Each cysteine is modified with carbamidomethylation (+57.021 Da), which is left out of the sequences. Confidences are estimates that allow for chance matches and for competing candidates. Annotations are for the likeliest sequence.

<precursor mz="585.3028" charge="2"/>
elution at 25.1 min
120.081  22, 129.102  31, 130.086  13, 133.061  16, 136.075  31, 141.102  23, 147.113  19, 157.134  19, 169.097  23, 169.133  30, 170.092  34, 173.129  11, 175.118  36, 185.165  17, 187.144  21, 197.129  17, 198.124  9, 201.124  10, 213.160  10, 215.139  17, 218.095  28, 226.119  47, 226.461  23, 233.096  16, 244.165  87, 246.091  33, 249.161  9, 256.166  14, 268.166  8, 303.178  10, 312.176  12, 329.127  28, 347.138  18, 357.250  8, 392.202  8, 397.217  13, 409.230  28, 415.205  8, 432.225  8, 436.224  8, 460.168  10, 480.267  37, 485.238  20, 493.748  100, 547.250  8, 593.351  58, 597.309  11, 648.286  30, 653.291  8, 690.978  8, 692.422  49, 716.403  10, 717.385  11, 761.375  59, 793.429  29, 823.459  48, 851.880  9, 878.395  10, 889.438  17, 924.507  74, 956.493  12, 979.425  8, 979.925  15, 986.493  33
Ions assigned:
175.118,y1
312.176,y2
409.230,y3
480.267,y4
593.351,y5
692.422,y6
823.459,y7
924.507,y8
246.091,b2
347.138,b3
392.202,y3-NH3
329.127,b3-H2O
460.168,b4-H2O
218.095,a2
Candidate sequences:
- NMTMVLAPHR (confidence 0.90)
Calculated mass: 1168.5845 Da | Error: +5.6 ppm | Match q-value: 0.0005 | Precursor neutral mass: 1168.591 Da | Order taken from the database: N1-M2
Apparently also in the isolation window: ALPQLTDEQR (2+, m/z 585.81): y2 303.178, y4 547.250, y6 761.375, y7 889.438, y8 986.493

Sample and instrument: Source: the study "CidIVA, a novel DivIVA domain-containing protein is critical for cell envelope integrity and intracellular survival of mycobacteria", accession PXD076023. Sample details: organism: Mycobacterium smegmatis; material: cell lysate immunoprecipitate; treatment: anti-FLAG pull-down; time: 12 h growth. Proteolytic enzyme: trypsin. Instrument = orbitrap; fragmentation = HCD.